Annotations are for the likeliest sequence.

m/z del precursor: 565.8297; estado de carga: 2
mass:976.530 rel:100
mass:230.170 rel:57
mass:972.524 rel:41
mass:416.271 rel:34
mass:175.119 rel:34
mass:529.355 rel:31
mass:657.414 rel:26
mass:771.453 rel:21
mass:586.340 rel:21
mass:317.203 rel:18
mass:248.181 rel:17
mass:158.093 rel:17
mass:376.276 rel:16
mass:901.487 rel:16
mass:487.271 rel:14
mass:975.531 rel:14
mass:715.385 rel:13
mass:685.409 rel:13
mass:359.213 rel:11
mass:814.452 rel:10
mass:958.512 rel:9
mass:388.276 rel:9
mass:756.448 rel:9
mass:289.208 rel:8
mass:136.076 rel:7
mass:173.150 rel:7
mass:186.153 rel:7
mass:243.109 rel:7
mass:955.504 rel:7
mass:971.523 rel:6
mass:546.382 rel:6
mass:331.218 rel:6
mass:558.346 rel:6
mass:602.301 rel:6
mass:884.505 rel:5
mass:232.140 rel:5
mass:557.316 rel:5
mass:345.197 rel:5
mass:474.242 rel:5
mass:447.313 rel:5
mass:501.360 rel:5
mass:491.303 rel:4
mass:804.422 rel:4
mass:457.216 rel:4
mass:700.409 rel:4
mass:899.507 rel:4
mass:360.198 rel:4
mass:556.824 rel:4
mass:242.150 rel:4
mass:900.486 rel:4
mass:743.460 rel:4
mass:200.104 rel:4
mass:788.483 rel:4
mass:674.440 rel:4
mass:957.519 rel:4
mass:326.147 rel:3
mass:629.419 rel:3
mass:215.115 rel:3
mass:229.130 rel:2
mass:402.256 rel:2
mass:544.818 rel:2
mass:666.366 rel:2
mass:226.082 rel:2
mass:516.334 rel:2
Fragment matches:
158.093	y1-NH3
175.119	y1
215.115	y2-NH3
230.170	cleaved tag
232.140	y2
289.208	a1
317.203	b1
360.198	y3
388.276	a2
416.271	b2
457.216	y4-NH3
474.242	y4
501.360	a3
529.355	b3
556.824	precursor-H2O++
557.316	precursor-NH3++
602.301	y5
629.419	a4
657.414	b4
715.385	y6
743.460	a5
771.453	b5
814.452	y7
899.507	b6
Sequence: (+229.16)-SVLQNQGR
Confidence in the match: 0.99
Calculated mass: 1129.6407 Da; Intensity explained: 45%; Protein match: Delta-1-pyrroline-5-carboxylate synthase (ALDH18A1, P54886); Protein positions: 103-110; Observed mass: 1129.645 Da; Termini: one end was not made by the enzyme; Order taken from the database: none

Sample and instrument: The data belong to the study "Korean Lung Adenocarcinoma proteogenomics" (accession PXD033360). The biological material was derived from Homo sapiens. Recorded for this sample: material: lung tissue; clinical group: never-smoker lung adenocarcinoma without EGFR or ALK alteration; extract: tryptic peptides, high-pH reversed-phase fraction, global proteome; fraction: 21. Cleavage enzyme: trypsin. Peptides were fragmented with HCD and the spectra were recorded on Q Exactive.